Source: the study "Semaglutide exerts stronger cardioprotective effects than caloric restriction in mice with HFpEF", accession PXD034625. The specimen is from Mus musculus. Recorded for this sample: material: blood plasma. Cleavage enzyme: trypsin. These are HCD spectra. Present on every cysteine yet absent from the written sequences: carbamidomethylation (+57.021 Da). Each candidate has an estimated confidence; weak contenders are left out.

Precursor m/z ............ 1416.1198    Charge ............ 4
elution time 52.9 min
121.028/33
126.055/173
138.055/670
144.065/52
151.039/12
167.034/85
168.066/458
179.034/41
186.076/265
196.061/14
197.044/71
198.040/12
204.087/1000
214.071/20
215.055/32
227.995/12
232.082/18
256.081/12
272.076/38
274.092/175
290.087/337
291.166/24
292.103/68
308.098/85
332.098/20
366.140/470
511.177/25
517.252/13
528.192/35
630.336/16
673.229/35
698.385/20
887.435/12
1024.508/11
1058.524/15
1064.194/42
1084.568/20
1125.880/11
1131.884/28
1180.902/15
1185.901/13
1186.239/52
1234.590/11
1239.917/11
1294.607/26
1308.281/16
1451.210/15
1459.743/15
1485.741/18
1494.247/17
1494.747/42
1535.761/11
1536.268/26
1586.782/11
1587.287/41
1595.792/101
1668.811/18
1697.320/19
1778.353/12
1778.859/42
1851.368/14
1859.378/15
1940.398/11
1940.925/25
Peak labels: 291.17 = y3 +GSK | 698.39 = y6 +FFI | 1084.57 = y9 +KEE | 1459.74 = y12 +FLD | 517.25 = b4 | 630.34 = b5 +L | 887.44 = b7 +QE | 138.06 = ox HexNAc fragment | 144.07 = ox HexNAc fragment | 168.07 = ox HexNAc-2H2O | 186.08 = ox HexNAc-H2O | 204.09 = ox HexNAc | 274.09 = ox NeuAc-H2O | 290.09 = ox NeuGc-H2O | 292.10 = ox NeuAc | 308.10 = ox NeuGc | 366.14 = ox HexHexNAc | 528.19 = ox Hex2HexNAc | 1064.19 = Y1^3+ | 1131.88 = Y2^3+ | 1185.90 = Y3^3+ | 1239.92 = Y4^3+ | 1494.25 = Y0^2+ | 1595.79 = Y1^2+ | 1668.81 = Y1+Fuc^2+ | 1697.32 = Y2^2+ | 1778.35 = Y3^2+ | 1859.38 = Y4^2+ | 1940.40 = Y5^2+ | 1186.24 = Y3^3+ M+1 | 1494.75 = Y0^2+ M+1 | 1778.86 = Y3^2+ M+1
Proposed peptide: ELHHLQEQNVSNVFLDKEEFFIGSK, glycosylated (about 2674 Da of glycan, composition uncertain) (good)